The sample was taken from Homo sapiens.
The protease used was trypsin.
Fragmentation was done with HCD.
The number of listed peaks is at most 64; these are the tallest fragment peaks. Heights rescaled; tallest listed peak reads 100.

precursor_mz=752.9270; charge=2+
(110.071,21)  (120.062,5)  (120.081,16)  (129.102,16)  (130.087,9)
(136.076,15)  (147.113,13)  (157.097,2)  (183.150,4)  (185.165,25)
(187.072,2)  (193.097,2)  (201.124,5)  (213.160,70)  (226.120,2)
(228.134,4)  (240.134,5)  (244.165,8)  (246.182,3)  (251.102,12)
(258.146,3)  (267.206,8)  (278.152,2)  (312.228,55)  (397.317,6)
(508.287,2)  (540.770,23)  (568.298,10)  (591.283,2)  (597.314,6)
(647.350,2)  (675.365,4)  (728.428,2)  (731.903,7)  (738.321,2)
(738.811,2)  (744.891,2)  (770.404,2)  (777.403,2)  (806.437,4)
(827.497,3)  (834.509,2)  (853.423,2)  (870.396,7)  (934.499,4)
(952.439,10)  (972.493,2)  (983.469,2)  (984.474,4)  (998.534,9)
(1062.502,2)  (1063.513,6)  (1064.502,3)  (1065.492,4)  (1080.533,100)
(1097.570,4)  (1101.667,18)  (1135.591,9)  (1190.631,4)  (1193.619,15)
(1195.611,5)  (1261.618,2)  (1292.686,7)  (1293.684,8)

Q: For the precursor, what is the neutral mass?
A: Multiplying (m/z − 1.00728) by 2 gives a neutral mass of 1503.839 Da.

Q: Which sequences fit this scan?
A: VLVIPIC[Carbamidomethyl]FREMK
Conf.: 99%

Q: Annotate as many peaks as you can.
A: 120.081 F immonium | 129.102 y1-H2O | 130.087 y1-NH3 | 147.113 y1 | 185.165 a2 | 213.160 b2 | 278.152 y2 | 312.228 b3 | 540.770 y8²⁺ | 597.314 y9²⁺ | 870.396 y6 | 1063.513 y8-NH3 | 1080.533 y8 | 1193.619 y9 | 1292.686 y10 | 1293.684 y10 M+1

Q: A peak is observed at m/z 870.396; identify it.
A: m/z 870.396 is assigned as y6, that is, the last 6 residues (CFREMK), charge 1+.

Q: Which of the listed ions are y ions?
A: y1, y2, y6, y8, y9 and y10.

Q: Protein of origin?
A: Leucine-rich repeat and calponin homology domain-containing protein 1 (LRCH1, Q9Y2L9), residues 245 to 256.

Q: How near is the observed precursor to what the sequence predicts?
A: +5.9 ppm, based on a calculated m/z of 752.9226.